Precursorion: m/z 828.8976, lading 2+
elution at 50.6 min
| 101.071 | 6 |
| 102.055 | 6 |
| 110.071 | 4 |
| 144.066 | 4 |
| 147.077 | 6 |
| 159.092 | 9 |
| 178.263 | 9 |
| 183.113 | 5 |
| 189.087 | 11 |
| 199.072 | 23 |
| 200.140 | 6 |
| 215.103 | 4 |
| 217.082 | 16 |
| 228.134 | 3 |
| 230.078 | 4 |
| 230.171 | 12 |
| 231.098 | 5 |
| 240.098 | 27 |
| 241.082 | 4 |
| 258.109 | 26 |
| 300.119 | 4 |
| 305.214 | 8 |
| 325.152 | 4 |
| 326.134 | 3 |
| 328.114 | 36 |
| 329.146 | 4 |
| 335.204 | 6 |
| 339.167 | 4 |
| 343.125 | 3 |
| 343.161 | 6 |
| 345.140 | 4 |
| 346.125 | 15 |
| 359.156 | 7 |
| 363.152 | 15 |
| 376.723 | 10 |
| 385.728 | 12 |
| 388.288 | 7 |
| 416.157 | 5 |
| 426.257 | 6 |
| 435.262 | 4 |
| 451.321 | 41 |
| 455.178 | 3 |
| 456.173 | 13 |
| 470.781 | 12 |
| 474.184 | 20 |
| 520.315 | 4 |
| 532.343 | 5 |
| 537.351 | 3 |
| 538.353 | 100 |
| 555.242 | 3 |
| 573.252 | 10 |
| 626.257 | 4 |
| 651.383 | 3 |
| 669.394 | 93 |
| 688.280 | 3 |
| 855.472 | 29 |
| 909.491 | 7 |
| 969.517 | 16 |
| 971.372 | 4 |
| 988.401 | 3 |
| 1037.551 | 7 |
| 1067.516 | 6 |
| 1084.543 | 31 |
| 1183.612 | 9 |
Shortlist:
#1 DTEQVDNWMSK[TMTpro] | firm
Calculated monoisotopic mass: 1655.7786 Da
Precursor mass error: +1.2 ppm
Protein: Spectrin alpha chain, non-erythrocytic 1 (Sptan1, P16546)
Species: Mus musculus
Order taken from the database: D1-T2
Ion assignments: 101.071: imm(Q), 102.055: imm(E), 159.092: imm(W), 189.087: a2, 199.072: b2-18, 200.140: internal-QV-28, 215.103: internal-VD, 217.082: b2, 228.134: internal-QV, 230.078: internal-DN, 231.098: internal-TE, 240.098: internal-EQ-18, 258.109: internal-EQ, 305.214: whole tag, 328.114: b3-18, 329.146: internal-VDN, 343.161: internal-QVD, 346.125: b3, 359.156: internal-TEQ, 416.157: internal-DNW, 451.321: y1, 456.173: b4-18, 474.184: b4, 538.353: y2, 555.242: b5-18, 573.252: b5, 651.383: y3-18, 669.394: y3, 688.280: b6, 855.472: y4, 969.517: y5, 971.372: b8-17, 988.401: b8, 1067.516: y6-17, 1084.543: y6, 1183.612: y7

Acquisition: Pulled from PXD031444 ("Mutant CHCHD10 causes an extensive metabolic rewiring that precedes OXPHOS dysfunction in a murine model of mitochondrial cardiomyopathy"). The origin of the sample is Mus musculus. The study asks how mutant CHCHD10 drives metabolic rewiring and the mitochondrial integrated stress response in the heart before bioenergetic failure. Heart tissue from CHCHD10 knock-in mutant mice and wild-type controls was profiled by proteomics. Recorded for this sample: material: heart. Digestion was done with trypsin. MS2 spectra: HCD, acquired on Orbitrap Fusion Lumos.